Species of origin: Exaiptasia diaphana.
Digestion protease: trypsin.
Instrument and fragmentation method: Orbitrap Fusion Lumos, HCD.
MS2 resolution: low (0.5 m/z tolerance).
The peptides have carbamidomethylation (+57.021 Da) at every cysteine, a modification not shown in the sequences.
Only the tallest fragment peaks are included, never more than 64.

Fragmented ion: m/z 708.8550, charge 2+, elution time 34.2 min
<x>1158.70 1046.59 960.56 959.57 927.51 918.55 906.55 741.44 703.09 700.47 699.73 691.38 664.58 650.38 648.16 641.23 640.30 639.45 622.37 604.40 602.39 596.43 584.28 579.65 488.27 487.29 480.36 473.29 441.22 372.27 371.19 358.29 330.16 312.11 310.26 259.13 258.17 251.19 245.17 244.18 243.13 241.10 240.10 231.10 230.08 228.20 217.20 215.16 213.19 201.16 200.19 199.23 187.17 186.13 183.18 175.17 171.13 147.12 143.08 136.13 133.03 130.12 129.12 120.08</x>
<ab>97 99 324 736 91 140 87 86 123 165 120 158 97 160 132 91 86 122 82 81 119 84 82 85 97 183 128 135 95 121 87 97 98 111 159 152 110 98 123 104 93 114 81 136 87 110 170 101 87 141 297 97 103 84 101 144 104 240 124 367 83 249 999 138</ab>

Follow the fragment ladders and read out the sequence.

The precursor ion (m/z 708.8550, charge 2+) has a neutral mass of 1415.695 Da.

Reading the y ions from the C-terminus, with water plus a proton (19.018) as the start:
y1 147.12: +128.10 = K/Q
y2 310.26: +163.14 = Y
y3 473.29: +163.03 = Y
y4 602.39: +129.10 = E
y 959.57: +357.18 = residues not identified by this step
y 1158.70: +199.13 = possibly A + K/Q
Spacing between the final y ion and MH+: 258.00 = possibly E + E

The b ladder begins at 1.007 (a proton) and is read from the N-terminus:
b2 259.13: +258.12 = possibly E + E
b3 330.16: +71.03 = A

Across the two ladders, b 330.16 to the complement of y 959.57: 127.98 = K/Q

Partial sequence: [gap 258.12]A(K/Q)[gap 357.18]EYY(K/Q).

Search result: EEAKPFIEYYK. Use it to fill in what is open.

258.12 Da is EE, whose residues add up to 258.085.
357.18 Da is PFI, whose residues add up to 357.205.
Total: 1415.697 Da calculated, 1415.695 Da from the precursor.

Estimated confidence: very strong
Peak annotations: y1 at 147.12, y2 at 310.26, y3 at 473.29, y4 at 602.39, y5^2 at 358.29, y7 at 959.57, y7^2 at 480.36, y9 at 1158.70, b2 at 259.13, b3 at 330.16, y1-18 at 129.12, y4-18 at 584.28, b2-18 at 241.10, b3-18 at 312.11, b4-17 at 441.22, b8-17 at 927.51, a2 at 231.10, imm. F at 120.08, imm. Y at 136.13, y7 13C at 960.56